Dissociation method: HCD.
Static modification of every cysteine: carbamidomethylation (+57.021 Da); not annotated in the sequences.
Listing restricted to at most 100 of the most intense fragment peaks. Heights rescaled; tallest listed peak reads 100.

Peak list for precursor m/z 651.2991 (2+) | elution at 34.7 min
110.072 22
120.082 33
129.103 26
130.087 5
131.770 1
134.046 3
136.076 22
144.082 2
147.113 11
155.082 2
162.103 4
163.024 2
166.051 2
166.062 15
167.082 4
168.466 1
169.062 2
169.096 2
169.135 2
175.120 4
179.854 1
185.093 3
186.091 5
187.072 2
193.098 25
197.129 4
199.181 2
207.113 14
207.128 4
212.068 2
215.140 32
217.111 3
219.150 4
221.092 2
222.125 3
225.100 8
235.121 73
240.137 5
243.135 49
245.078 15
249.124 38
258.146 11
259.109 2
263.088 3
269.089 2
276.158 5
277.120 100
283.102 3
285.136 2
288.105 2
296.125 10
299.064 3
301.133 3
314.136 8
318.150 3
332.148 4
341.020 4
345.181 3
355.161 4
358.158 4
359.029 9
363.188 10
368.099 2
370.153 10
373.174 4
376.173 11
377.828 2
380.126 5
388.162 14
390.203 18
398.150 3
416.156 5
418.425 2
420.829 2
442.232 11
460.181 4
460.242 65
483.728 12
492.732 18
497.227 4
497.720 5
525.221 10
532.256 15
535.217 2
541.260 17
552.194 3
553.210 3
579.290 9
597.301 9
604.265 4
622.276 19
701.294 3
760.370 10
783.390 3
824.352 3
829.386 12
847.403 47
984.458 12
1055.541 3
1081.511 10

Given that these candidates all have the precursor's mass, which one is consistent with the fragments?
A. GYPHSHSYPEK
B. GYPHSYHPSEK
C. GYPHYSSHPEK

(B)

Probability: 99%
Fragment assignments: [(110.072, "imm. H"), (129.103, "y_1-H2O"), (130.087, "y_1-NH3"), (136.076, "imm. Y"), (147.113, "y_1"), (193.098, "a_2"), (221.092, "b_2"), (258.146, "y_2-H2O"), (276.158, "y_2"), (296.125, "int PSE-H2O"), (314.136, "int PSE"), (318.150, "b_3"), (345.181, "y_3-H2O"), (363.188, "y_3"), (370.153, "int HSY-H2O"), (388.162, "int HSY"), (442.232, "y_4-H2O"), (460.242, "y_4"), (483.728, "y_8-H2O²⁺"), (492.732, "y_8²⁺"), (525.221, "int HSYH"), (532.256, "y_9-H2O²⁺"), (541.260, "y_9²⁺"), (579.290, "y_5-H2O"), (597.301, "y_5"), (622.276, "int PHSYH"), (760.370, "y_6"), (824.352, "b_7-H2O"), (829.386, "y_7-H2O"), (847.403, "y_7"), (984.458, "y_8"), (1081.511, "y_9")]